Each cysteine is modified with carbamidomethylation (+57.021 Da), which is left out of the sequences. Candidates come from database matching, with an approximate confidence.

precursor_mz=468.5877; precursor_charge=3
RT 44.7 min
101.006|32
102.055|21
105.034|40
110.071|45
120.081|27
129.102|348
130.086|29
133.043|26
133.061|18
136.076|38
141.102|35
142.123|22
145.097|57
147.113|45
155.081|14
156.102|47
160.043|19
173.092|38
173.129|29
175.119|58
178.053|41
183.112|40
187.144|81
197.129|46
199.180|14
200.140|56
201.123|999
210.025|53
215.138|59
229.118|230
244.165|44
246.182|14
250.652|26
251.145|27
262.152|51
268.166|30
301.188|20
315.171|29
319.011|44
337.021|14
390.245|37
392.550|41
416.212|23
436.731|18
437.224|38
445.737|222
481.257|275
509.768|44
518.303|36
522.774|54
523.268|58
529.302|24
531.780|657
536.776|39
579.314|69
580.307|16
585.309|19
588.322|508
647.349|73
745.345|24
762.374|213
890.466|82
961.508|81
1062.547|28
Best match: DIITAKDEQKSR
Conf.: very high, 99%
Could also be: none
Formula: C58H102N18O22
Mass error: -0.2 ppm
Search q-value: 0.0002
From protein: Small ribosomal subunit protein uS4c (rps4, Q3C1H5)
Residues the ladder does not order: D1-I2
Ions assigned: 102.055 -> imm. E, 145.097 -> int(TA-CO), 155.081 -> int(TA-H2O), 173.092 -> int(TA), 175.119 -> y1, 187.144 -> int(IT-CO), 197.129 -> int(IT-H2O), 200.140 -> int(AK), 201.123 -> a2, 215.138 -> int(IT), 229.118 -> b2, 250.652 -> y4-H2O++, 251.145 -> y4-NH3++, 262.152 -> y2, 301.188 -> int(TAK), 315.171 -> y5-H2O++, 390.245 -> y3, 392.550 -> y10+++, 416.212 -> int(TAKD), 436.731 -> y7-H2O++, 437.224 -> y7-NH3++, 445.737 -> y7++, 481.257 -> y8++, 518.303 -> y4, 522.774 -> y9-H2O++, 523.268 -> y9-NH3++, 531.780 -> y9++, 579.314 -> y10-H2O++, 588.322 -> y10++, 647.349 -> y5, 745.345 -> y6-NH3, 762.374 -> y6, 890.466 -> y7, 961.508 -> y8, 1062.547 -> y9

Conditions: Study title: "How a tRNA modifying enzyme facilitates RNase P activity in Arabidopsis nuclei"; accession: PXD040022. Organism(s): Nicotiana benthamiana. Conditions of this sample: material: leaves; extract: immunoprecipitation. Proteolysis was carried out with trypsin. Spectrometer: Q Exactive.